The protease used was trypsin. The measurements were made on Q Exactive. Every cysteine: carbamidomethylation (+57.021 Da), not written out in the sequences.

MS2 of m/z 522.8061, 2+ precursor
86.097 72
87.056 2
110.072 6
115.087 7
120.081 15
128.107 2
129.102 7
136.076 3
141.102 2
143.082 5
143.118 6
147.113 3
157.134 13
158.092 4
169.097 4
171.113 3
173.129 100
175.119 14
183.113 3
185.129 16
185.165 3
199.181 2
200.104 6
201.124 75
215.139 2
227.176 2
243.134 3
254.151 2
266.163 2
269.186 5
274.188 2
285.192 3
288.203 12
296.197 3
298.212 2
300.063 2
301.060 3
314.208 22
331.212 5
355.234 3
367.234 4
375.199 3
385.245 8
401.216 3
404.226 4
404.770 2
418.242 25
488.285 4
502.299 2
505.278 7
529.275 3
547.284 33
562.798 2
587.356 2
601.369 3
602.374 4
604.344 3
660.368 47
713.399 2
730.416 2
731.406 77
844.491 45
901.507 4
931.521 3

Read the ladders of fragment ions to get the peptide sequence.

Precursor at m/z 522.8061 and 2+, hence neutral mass 1043.598 Da.

The y-ion series, read from the C-terminus, with a start of 19.018 (water plus a proton):
y1 175.119: +156.101 = R
y2 274.188: +99.069 = V
y3 331.212: +57.024 = G
y4 418.242: +87.030 = S
y5 547.284: +129.042 = E
y6 660.368: +113.084 = L/I
y7 731.406: +71.038 = A
y8 844.491: +113.085 = L/I
Step from the final y ion to the whole peptide (MH+): 200.11 = a gap that could be L/I + S, or T + V

b ions: N-terminus first, starting mass one proton (1.007):
b2 201.124: +200.117 = a gap that could be L/I + S, or T + V
b3 314.208: +113.084 = L/I
b4 385.245: +71.037 = A

Partial sequence: {200.117}LALESGVR. L = Leu or Ile.

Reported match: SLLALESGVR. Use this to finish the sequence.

SL weighs 200.116, for the gap of 200.117.
Calculated mass 1043.598 Da; observed 1043.598 Da.

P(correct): 99%
Explained peaks:
y1+: 175.12
y2+: 274.19
y3+: 331.21
y4+: 418.24
y5+: 547.28
y6+: 660.37
y7+: 731.41
y8+: 844.49
b2+: 201.12
b3+: 314.21
b4+: 385.25
y1-NH3+: 158.09
y4-NH3+: 401.22
y5-H2O+: 529.28
y7-H2O+: 713.40
b2-H2O+: 183.11
b3-H2O+: 296.20
b4-H2O+: 367.23
a2+: 173.13
internal LA-CO: 157.13
internal LA: 185.13
internal LL-CO: 199.18
internal LE-CO: 215.14
internal LL: 227.18
internal LE: 243.13
internal LLA: 298.21
immonium L/I: 86.10